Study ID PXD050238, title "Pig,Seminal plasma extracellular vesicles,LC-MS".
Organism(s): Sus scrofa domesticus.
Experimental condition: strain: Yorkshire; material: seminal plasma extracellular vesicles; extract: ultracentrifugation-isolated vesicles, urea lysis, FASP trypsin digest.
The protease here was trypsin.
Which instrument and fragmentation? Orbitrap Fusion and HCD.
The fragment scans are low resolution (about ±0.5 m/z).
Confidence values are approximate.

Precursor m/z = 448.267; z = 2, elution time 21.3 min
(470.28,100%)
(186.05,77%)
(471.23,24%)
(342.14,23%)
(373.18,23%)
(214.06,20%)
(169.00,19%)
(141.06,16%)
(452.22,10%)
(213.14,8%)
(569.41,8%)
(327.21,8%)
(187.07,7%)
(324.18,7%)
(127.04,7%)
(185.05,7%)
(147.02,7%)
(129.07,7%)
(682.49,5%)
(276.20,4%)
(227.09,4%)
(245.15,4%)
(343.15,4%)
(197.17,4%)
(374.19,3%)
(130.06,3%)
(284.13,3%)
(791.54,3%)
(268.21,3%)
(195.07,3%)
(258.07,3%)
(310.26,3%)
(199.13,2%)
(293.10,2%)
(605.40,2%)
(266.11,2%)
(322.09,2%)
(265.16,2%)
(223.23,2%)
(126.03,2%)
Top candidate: NVLVPPEK
ID confidence: 99%
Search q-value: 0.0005
Observed mass: 894.519 Da
Residues whose order the peaks leave open: N1-V2
Ions assigned: y1-H2O+ = 129.07 | y1+ = 147.02 | a2+ = 186.05 | b2-NH3+ = 197.17 | b2+ = 214.06 | y2-H2O+ = 258.07 | y2+ = 276.20 | b3-NH3+ = 310.26 | b3+ = 327.21 | y6++ = 342.14 | y3+ = 373.18 | y3+ M+1 = 374.19 | y4-H2O+ = 452.22 | y4+ = 470.28 | y4+ M+1 = 471.23 | y5+ = 569.41 | y6+ = 682.49